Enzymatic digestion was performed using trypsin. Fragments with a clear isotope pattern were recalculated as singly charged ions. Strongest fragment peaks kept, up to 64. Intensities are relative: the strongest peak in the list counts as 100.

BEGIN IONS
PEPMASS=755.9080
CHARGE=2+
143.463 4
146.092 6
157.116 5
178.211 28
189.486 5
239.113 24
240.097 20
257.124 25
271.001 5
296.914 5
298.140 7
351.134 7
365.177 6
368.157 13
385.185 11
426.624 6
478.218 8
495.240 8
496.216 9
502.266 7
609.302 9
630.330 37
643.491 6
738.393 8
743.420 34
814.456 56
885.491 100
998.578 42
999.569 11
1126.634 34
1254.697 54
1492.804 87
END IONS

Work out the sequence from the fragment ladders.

Neutral precursor mass: 1509.801 Da, from m/z 755.9080 at charge 2+.

Here is the y series, read from the C-terminus and starting from water plus a proton (19.018):
y? 502.266: +483.248 = a gap (residues unknown)
y? 630.330: +128.064 = Q
y? 743.420: +113.090 = L/I
y? 814.456: +71.036 = A
y? 885.491: +71.035 = A
y? 998.578: +113.087 = L/I
y? 1126.634: +128.056 = Q
y? 1254.697: +128.063 = Q
Last y ion to whole peptide (MH+): 256.11 = a mass that would fit Q + Q

b-ion ladder, read starting at the N-terminus, from a single proton (1.007):
b2 257.124: +256.117 = a mass that would fit Q + Q
b3 385.185: +128.061 = Q

Together the steps give [256.117 Da]QQLAALQ[483.248 Da], with each open stretch written as its mass. Each L may be isoleucine.

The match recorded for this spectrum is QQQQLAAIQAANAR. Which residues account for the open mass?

The gap of 256.117 is QQ, calculated 256.117.
The gap of 483.248 is AANAR, calculated 483.255.
The peptide's calculated mass is 1509.801 Da.

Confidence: confident, 99%
Fragment assignments: 502.266 (y5), 630.330 (y6 +Q), 743.420 (y7 +I), 814.456 (y8 +A), 885.491 (y9 +A), 998.578 (y10 +L), 1126.634 (y11 +Q), 1254.697 (y12 +Q), 257.124 (b2 +QQ), 385.185 (b3 +Q), 239.113 (b2-H2O), 240.097 (b2-NH3), 368.157 (b3-NH3), 495.240 (b4-H2O), 496.216 (b4-NH3), 609.302 (b5-NH3)